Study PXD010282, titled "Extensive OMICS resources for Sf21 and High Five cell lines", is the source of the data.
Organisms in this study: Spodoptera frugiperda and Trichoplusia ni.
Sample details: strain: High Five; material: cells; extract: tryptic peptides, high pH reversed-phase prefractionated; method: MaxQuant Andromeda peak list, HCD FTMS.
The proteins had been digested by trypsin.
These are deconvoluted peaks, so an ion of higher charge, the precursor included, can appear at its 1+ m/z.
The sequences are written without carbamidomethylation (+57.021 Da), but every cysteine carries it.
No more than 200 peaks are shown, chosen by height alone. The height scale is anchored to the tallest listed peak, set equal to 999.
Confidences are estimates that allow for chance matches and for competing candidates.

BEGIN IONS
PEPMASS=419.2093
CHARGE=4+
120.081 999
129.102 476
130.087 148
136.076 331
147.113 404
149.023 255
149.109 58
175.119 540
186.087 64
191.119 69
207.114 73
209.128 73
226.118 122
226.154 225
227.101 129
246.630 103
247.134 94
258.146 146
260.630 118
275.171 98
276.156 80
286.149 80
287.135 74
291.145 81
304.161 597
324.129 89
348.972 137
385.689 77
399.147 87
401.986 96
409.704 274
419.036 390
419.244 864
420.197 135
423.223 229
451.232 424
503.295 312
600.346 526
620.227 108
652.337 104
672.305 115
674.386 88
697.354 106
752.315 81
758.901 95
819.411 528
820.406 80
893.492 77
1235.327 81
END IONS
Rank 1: KPEDNLKPEGDFER (90%)
Explained intensity: 33%; Backbone bonds with an ion: 6 of 13; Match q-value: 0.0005; Observed mass: 1672.808 Da; Order taken from the database: K1-P2, E3-L6, K7-P8, E9-D11
What each peak is: immonium F = 120.081; y1+ = 175.119; b2-NH3+ = 209.128; y3++ = 226.118; b2+ = 226.154; b4-NH3++ = 227.101; y2-H2O+ = 286.149; y2-NH3+ = 287.135; y2+ = 304.161; y3+ = 451.232; b6+ = 697.354; y6+ = 752.315